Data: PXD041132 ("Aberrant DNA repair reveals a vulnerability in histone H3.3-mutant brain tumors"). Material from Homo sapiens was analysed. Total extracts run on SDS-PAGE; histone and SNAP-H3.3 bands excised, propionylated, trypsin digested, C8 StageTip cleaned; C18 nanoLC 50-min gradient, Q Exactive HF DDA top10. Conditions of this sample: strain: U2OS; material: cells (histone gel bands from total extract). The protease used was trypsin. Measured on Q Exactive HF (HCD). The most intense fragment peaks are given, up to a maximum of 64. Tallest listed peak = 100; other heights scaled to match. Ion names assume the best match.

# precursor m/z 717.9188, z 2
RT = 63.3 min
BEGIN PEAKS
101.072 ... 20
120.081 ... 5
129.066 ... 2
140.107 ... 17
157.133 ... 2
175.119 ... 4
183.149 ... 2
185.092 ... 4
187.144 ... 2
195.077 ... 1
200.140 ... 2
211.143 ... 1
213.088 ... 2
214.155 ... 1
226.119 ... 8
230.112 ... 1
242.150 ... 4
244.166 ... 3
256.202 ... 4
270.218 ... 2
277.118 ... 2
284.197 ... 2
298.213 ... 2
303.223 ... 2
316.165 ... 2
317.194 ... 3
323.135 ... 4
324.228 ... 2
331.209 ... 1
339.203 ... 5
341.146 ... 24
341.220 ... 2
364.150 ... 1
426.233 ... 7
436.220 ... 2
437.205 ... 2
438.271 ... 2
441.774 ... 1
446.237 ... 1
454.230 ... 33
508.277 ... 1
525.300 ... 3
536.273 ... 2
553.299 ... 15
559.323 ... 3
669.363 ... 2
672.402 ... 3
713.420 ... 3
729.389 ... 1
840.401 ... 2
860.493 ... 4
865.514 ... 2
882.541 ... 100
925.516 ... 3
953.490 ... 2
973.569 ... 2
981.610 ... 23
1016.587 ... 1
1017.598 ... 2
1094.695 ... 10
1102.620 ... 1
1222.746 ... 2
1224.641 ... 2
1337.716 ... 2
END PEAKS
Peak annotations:
- 101.07: Imm-Q
- 175.12: y1
- 183.15: internal-PI-CO
- 185.09: a2
- 195.08: b2-H2O
- 211.14: internal-PI
- 213.09: b2
- 214.16: internal-QL-CO
- 226.12: internal-PQ
- 242.15: internal-QL
- 317.19: y3
- 323.14: b3-H2O
- 324.23: internal-PIL
- 339.20: internal-PQL
- 341.15: b3
- 341.22: internal-QLV
- 426.23: a4
- 436.22: b4-H2O
- 437.21: b4-NH3
- 438.27: internal-PQLV
- 441.77: y8²⁺
- 446.24: y4
- 454.23: b4
- 525.30: a5
- 536.27: b5-NH3
- 553.30: b5
- 559.32: y5
- 672.40: y6
- 865.51: y8-NH3
- 882.54: y8
- 981.61: y9
- 1094.70: y10
- 1222.75: y11
Suggested sequence: DPQLVPILIEAAR
Est. probability: 0.99
PTMs: none
Chemical formula: C65H111N17O19
Calculated mass: 1433.8242 Da
Precursor mass error: -0.8 ppm
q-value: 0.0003
From protein: Sterol-4-alpha-carboxylate 3-dehydrogenase, decarboxylating (NSDHL, Q15738)
Position in protein: 208-220
Protein's organism: Homo sapiens